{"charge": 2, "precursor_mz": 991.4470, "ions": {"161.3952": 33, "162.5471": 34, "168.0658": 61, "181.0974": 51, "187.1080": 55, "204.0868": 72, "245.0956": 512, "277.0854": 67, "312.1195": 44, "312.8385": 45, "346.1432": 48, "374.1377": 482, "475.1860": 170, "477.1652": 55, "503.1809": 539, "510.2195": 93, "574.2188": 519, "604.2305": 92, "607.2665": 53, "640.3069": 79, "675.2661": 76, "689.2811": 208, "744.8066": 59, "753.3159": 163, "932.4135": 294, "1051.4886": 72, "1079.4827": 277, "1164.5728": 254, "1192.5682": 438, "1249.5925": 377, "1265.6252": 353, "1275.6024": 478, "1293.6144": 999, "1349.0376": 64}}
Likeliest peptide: GPRAEEYEFLTPM(ox)EEAP (strong)
Modified residues: oxidation on M13 | Calculated mass: 1980.8775 Da | Mass error: +1.0 ppm | Explained intensity: 82% | Source protein: Rho GDP-dissociation inhibitor 1 (Arhgdia, Q99PT1) | Taxon: Mus musculus | Measured neutral mass: 1980.879 Da | Residues the ladder does not order: G1-E6, Y7-E8, P12-E15, A16-P17
Marked peaks:
y2	187.1080
int. PM(ox)	245.0956
int. M(ox)E	277.0854
int. TPM(ox)	346.1432
int. PM(ox)E	374.1377
int. TPM(ox)E	475.1860
int. M(ox)EEA	477.1652
int. PM(ox)EE	503.1809
y5-H2O	574.2188
b6	640.3069
y6	689.2811
b8	932.4135
a9	1051.4886
b9	1079.4827
a10	1164.5728
b10	1192.5682
a11	1265.6252
b11-H2O	1275.6024
b11	1293.6144

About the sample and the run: Prep note: protease digestion skipped. Measured on Q Exactive.